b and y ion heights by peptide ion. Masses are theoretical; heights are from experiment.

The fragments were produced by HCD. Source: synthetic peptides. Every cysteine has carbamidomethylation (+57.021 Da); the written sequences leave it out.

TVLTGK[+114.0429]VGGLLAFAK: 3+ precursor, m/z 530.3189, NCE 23
201.12 33 b2
218.15 1 y2
314.21 4 b3
365.22 2 y3
407.25 2 b7++
415.26 2 b4
436.26 4 y4
438.27 1 y9++
520.81 1 b10++
549.34 5 y5
559.34 2 y10++
587.85 11 y11++
638.37 21 y12++
686.40 4 b13++
694.92 100 y13++
714.41 1 b6
719.45 4 y7
744.45 2 y14++
776.47 12 y8
875.53 4 y9

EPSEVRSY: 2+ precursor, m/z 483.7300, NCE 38
182.08 10 y1
227.10 25 b2
269.11 4 y2
314.13 2 b3
419.21 2 y7++
425.21 11 y3
524.28 89 y4
653.33 100 y5

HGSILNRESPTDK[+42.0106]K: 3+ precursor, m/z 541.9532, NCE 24
147.11 5 y1
195.09 9 b2
282.12 2 b3
317.22 51 y2
389.72 2 b7++
454.24 2 b8++
497.76 3 b9++
596.81 3 b11++
615.33 3 y10++
630.35 2 y5
654.32 100 b12++
671.87 4 y11++
715.39 17 y12++
739.37 15 b13++
743.90 49 y13++

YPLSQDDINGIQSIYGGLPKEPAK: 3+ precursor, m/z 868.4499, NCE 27
147.11 9 y1
261.12 17 b2
315.20 31 y3
335.20 7 y6++
374.21 15 b3
461.24 4 b4
530.30 23 y10++
586.84 10 y11++
589.30 5 b5
630.35 9 y12++
669.39 56 y6
694.38 6 y13++
704.33 10 b6
750.92 4 y14++
779.44 6 y15++
782.48 9 y7
819.35 10 b7
836.46 4 y16++
839.50 15 y8
893.00 5 y17++
896.52 60 y9
932.44 16 b8
950.51 6 y18++
1008.03 10 y19++
1046.48 11 b9
1059.58 100 y10
1072.06 6 y20++
1103.50 46 b10
1145.07 12 b21++
1216.58 31 b11
1220.64 5 y23++
1259.70 22 y12
1344.64 5 b12
1387.76 10 y13
1431.68 4 b13

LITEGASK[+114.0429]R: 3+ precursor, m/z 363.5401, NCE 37
175.12 54 y1
227.18 10 b2
288.17 2 y4++
417.26 10 y2
504.29 42 y3
575.33 42 y4
632.35 100 y5
761.39 21 y6
862.44 7 y7

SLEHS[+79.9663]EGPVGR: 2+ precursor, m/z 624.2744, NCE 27
175.12 13 y1
201.12 22 b2
232.14 32 y2
428.26 13 y4
459.70 100 y8++
467.22 21 b4
485.28 39 y5
524.22 29 y9++
580.76 7 y10++
614.33 20 y6
763.27 12 b6
781.32 34 y7
918.38 10 y8
1016.41 16 b9
1047.43 6 y9

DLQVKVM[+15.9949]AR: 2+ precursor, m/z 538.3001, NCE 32
175.12 11 y1
229.12 66 b2
310.68 9 y5++
357.18 100 b3
360.22 12 y6++
393.19 19 y3
415.73 93 b7++
424.24 36 y7++
456.25 15 b4
480.79 50 y8++
492.26 61 y4
620.35 85 y5
683.41 5 b6
719.42 64 y6
830.44 6 b7
847.48 22 y7